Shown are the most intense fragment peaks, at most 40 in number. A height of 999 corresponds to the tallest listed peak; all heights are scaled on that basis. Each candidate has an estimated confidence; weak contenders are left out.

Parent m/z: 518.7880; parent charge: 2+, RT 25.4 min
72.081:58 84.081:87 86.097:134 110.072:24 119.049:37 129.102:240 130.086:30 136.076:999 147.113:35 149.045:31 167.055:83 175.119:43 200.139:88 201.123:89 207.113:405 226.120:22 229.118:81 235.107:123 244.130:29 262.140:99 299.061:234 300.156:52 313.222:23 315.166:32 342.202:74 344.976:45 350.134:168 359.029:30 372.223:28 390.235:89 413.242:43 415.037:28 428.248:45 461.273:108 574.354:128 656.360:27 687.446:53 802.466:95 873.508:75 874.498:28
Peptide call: YADILAKDK
Estimated probability: 99%
Mods: none; Formula: C47H77N11O15; Precursor error: +1.3 ppm; Intensity explained: 83%; Bond coverage: 8 of 8; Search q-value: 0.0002
Ion assignments:
imm. Y: 136.076
a2+: 207.113
y1-H2O+: 129.102
b3+: 350.134
imm. L/I: 86.097
y5+: 574.354
b2+: 235.107
y4+: 461.273
y2+: 262.140
y7+: 802.466
y3+: 390.235
DI-CO internal: 201.123
AK internal: 200.139
imm. K-NH3: 84.081
DI internal: 229.118
y8+: 873.508
DIL internal: 342.202
y6+: 687.446
ADI internal: 300.156
y8-H2O++: 428.248
ADIL internal: 413.242
y1+: 147.113
AKD internal: 315.166
y1-NH3+: 130.086
y2-H2O+: 244.130
y3-H2O+: 372.223
LAK internal: 313.222

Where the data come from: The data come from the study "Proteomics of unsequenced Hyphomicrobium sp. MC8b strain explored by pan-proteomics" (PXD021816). The sample was prepared from Hyphomicrobium sp. MC8b. Recorded for this sample: strain: MC8b; material: cells; medium: mineral minimal medium; time: exponential phase; genome: PRJEB40967. Proteolytic enzyme: trypsin. For these measurements the instrument was Q Exactive HF.